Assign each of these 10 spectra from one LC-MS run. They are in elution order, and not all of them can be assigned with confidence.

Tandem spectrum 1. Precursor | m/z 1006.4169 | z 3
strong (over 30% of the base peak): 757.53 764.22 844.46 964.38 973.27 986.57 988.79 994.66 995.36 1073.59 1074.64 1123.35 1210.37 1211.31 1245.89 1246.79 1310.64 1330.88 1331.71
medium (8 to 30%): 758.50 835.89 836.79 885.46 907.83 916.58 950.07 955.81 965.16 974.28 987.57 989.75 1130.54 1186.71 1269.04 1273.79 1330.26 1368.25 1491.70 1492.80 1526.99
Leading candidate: LGNNEAC(pam)SSC(cam)HC(cam)SPVGSLSTQC(cam)DSYGR [70%]
Fragment matches: 757.53 y6 | 758.50 y6 iso1 | 764.22 y14++ | 844.46 b15++ | 885.46 y7 | 916.58 b17++ | 950.07 y25+++ | 973.27 b18++ | 986.57 y8 | 987.57 y8 iso1 | 1073.59 y9 | 1074.64 y9 iso1 | 1123.35 y20++ | 1186.71 y10 | 1210.37 y21++ | 1245.89 y22++ | 1273.79 y11 | 1330.88 y12 | 1331.71 y12 iso1 | 1491.70 b13 | 1492.80 b13 iso1

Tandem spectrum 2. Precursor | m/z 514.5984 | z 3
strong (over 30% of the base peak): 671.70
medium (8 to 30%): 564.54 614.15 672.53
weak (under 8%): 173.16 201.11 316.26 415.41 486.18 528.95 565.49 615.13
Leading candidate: SIDVAC(pam)HPGYALPK [35%]
Fragment matches: 173.16 a2 | 201.11 b2 | 316.26 b3 | 528.95 y9++ | 564.54 y10++ | 614.15 y11++ | 671.70 y12++

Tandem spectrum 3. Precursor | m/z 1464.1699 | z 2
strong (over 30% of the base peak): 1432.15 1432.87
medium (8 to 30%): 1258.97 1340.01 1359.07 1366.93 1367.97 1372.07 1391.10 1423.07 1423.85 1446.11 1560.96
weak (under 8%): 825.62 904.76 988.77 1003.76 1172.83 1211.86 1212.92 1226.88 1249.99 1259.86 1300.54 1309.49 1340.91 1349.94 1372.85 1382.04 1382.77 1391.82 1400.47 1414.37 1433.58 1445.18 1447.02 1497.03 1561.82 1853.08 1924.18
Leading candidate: SPPEISHGVVAHM(ox)SDSYQYGEEVTYK selected as M+1 [95%]
Molecular formula: C128H188N32O45S | Monoisotopic mass: 2925.3127 Da
Fragment matches: 825.62 y7 | 904.76 b9 | 988.77 y8 | 1003.76 b10 | 1211.86 b12 | 1258.97 y22++ or b23++ | 1349.94 y11-NH3 | 1359.07 b13 | 1366.93 y11 | 1367.97 y11 iso1 | 1372.07 y24++ | 1391.10 b25++ | 1446.11 b14 | 1447.02 b14 iso1 | 1560.96 b15 | 1561.82 b15 iso1 | 1853.08 y15 | 1924.18 y16

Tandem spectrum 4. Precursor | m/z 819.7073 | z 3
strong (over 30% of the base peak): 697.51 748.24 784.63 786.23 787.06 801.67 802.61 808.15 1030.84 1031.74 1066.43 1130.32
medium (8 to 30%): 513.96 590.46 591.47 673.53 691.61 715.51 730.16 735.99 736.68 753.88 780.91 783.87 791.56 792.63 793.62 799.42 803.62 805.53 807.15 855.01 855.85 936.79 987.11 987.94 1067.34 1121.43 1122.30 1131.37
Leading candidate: TPQASTYSYETSDLC(cam)YTAE(me)KK [55%]; TPQASTYSYETSDLC(cam)YTAEK(me)K [15%]; TPQASTYSYE(me)TSDLC(cam)YTAEKK [5%]; TPQASTYSYETSD(me)LC(cam)YTAEKK [5%]
The fragments leave the site open.
Fragment matches for the first candidate: 513.96 y8++ | 590.46 y5 | 730.16 y12++ | 753.88 y19+++ | 786.23 y20+++ | 855.01 y14++ | 936.79 y15++ | 987.11 y16++ | 1030.84 y17++ | 1066.43 y18++ | 1130.32 y19++

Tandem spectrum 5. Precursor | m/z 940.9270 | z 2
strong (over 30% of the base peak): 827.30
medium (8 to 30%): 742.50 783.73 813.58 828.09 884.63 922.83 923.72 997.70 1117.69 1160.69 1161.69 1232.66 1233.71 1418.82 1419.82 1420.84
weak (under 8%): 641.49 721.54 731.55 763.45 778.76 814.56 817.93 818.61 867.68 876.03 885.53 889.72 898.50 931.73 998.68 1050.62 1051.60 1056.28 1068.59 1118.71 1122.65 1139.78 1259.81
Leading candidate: LN(deam)PHWDGDTIYYETR [35%]
Fragment matches: 731.55 y5 | 778.76 y12++ | 827.30 y13++ | 884.63 y14++ | 1117.69 y9 | 1118.71 y9 iso1 | 1122.65 a10 | 1232.66 y10 | 1233.71 y10 iso1 | 1418.82 y11 | 1419.82 y11 iso1

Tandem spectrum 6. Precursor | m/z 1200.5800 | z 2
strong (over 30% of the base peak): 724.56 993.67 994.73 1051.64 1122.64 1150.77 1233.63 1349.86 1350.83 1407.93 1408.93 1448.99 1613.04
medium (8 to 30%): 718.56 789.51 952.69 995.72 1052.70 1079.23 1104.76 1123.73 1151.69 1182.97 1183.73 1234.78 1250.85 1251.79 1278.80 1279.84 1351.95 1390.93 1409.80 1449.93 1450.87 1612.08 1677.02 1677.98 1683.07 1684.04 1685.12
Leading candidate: KD(me)GSC(cam)GVAYVVQEPGDYEVSVK [30%]; K(me)DGSC(cam)GVAYVVQEPGDYEVSVK [10%]
The fragments leave the site open.
Fragment matches for the first candidate: 718.56 b7 | 724.56 y6 | 789.51 b8 | 952.69 b9 | 993.67 y9 | 994.73 y9 iso1 | 1051.64 b10 | 1052.70 b10 iso1 | 1104.76 y10-H2O | 1122.64 y10 | 1123.73 y10 iso1 | 1150.77 b11 | 1151.69 b11 iso1 | 1250.85 y11 | 1251.79 y11 iso1 | 1278.80 b12 | 1279.84 b12 iso1 | 1349.86 y12 | 1350.83 y12 iso1 | 1407.93 b13 | 1408.93 b13 iso1 | 1448.99 y13 | 1449.93 y13 iso1 | 1612.08 y14 | 1677.02 b16 | 1677.98 b16 iso1 | 1683.07 y15 | 1684.04 y15 iso1

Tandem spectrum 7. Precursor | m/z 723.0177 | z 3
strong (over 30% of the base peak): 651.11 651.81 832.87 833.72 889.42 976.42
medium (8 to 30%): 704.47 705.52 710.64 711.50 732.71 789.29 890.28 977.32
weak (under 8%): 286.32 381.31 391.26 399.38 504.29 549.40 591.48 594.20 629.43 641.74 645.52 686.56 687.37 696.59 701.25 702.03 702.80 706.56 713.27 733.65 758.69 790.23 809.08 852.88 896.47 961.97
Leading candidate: TDC(pam)LSLPSFENAIPM(ox)GEKK [20%]; TDC(pam)LSLPSFENAIP(ox)MGEKK [15%]
The fragments leave the site open.
Fragment matches for the first candidate: 391.26 b3 | 504.29 b4 | 651.11 y17+++ | 704.47 b6 | 705.52 y6 | 706.56 y6 iso1 | 732.71 y13++ | 789.29 y14++ | 832.87 y15++ | 889.42 y16++ or y8 | 976.42 y17++

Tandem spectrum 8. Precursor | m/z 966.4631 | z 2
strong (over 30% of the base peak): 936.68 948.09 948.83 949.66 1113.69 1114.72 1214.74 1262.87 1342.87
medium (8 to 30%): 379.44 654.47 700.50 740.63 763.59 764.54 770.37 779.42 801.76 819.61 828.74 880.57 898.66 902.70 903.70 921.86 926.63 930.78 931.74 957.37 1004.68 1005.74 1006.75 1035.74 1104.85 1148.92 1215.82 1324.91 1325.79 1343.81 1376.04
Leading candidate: FEVTLQTPLYC(pam)SMNSK [35%]
Fragment matches: 700.50 b6-H2O | 740.63 y6 | 819.61 b7 | 828.74 y14++ | 898.66 b8-H2O | 903.70 y7 | 1113.69 y9 | 1114.72 y9 iso1 | 1214.74 y10 | 1215.82 y10 iso1 | 1325.79 y11-NH3 | 1342.87 y11 | 1343.81 y11 iso1

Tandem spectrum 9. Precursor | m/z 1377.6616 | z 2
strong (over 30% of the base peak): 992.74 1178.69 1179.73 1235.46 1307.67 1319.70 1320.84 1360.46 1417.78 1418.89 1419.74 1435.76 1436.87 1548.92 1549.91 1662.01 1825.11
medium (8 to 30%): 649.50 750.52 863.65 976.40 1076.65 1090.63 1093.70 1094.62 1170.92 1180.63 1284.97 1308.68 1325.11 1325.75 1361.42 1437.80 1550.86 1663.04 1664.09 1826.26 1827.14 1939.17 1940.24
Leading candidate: VSVLC(cam)QENYLIQEGEEITC(pam)KDGR [65%]
Fragment matches: 649.50 y5 | 750.52 y6 | 863.65 y7 | 992.74 y8 | 1076.65 b9-NH3 | 1093.70 b9 | 1178.69 y10 | 1179.73 y10 iso1 | 1235.46 y20++ | 1284.97 y21++ | 1307.67 y11 | 1308.68 y11 iso1 | 1319.70 b11 | 1320.84 b11 iso1 | 1435.76 y12 | 1436.87 y12 iso1 | 1548.92 y13 | 1549.91 y13 iso1 | 1662.01 y14 | 1663.04 y14 iso1 | 1825.11 y15 | 1826.26 y15 iso1 | 1939.17 y16 | 1940.24 y16 iso1

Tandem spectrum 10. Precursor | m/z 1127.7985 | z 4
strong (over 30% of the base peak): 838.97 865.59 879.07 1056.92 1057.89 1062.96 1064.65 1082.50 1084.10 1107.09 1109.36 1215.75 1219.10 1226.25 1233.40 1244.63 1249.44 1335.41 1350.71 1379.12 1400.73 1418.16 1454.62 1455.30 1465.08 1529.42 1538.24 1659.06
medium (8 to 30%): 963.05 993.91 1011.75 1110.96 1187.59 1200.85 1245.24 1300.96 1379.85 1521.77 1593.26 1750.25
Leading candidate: YQGLQQQEAKPDGLVTDSSAELQSLEQQLEEAQTENFNIK selected as M+1 [30%]
Fragment matches: 865.59 y7 | 879.07 b16++ | 1064.65 y9 | 1300.96 y35-H2O+++ or y35-NH3+++ | 1593.26 b29++

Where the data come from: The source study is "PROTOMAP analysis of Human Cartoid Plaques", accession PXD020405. The biological source of the sample is Homo sapiens. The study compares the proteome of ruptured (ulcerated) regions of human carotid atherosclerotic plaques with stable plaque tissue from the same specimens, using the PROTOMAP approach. The peptides come from proteins digested with trypsin. The data were collected using CID fragmentation. Fragment masses are of low resolution, good to about 0.5 m/z.